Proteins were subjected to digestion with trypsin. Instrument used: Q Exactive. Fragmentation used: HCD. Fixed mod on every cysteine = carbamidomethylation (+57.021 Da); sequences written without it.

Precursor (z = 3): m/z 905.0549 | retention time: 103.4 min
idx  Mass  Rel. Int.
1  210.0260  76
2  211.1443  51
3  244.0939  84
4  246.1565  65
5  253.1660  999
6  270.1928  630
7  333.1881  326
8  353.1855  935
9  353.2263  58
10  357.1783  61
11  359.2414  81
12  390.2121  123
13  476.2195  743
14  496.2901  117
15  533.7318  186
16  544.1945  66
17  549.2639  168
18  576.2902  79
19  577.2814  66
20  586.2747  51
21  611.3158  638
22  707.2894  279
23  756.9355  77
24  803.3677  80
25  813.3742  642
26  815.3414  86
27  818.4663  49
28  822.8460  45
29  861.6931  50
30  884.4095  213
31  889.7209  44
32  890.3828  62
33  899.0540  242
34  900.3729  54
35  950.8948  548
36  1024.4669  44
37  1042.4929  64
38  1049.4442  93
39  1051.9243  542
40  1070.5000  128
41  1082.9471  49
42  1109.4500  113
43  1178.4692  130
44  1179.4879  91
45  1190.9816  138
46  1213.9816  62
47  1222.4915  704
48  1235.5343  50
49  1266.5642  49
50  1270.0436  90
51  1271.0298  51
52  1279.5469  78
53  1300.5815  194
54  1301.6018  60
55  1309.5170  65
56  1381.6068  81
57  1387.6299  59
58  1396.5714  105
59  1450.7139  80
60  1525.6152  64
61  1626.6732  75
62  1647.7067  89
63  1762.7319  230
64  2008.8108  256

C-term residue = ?
Arginine, written R.

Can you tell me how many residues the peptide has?
Length: 23 residues.

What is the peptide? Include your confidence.
1) IRPEDSDAWTESMEDMDRSESAR (confidence 99%)

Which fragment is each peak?
y2 (246.1565), y3 (333.1881), y5 (549.2639), y6++ (353.1855), y8++ (476.2195), y9++ (533.7318), y12++ (707.2894), y16++ (950.8948), y18++ (1051.9243), y19++ (1109.4500), y21++ (1222.4915), b2 (270.1928), b4 (496.2901), b5 (611.3158), b7 (813.3742), b8 (884.4095), b9 (1070.5000), b10++ (586.2747), b11 (1300.5815), b12 (1387.6299), b14 (1647.7067), b15 (1762.7319), b17 (2008.8108), b18++ (1082.9471), b20++ (1190.9816), b22++ (1270.0436), y7-NH3 (803.3677), y9-NH3 (1049.4442), y10-NH3 (1178.4692), y11-NH3 (1309.5170), y12-NH3 (1396.5714), y13-NH3 (1525.6152), y21-NH3++ (1213.9816), b2-NH3 (253.1660), b14-H2O++ (815.3414), a9 (1042.4929), precursor-H2O+++ (899.0540)

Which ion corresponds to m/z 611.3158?
The ion b5 gives the peak at m/z 611.3158; it corresponds to the first 5 residues (IRPED), charge 1+.

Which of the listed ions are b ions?
b2, b4, b5, b7, b8, b9, b10, b11, b12, b14, b15, b17, b18, b20 and b22.

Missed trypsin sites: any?
No cut occurred after R18, so the count is 1.

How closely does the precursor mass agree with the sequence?
By calculation the m/z is 905.0537, which means an error of +1.4 ppm.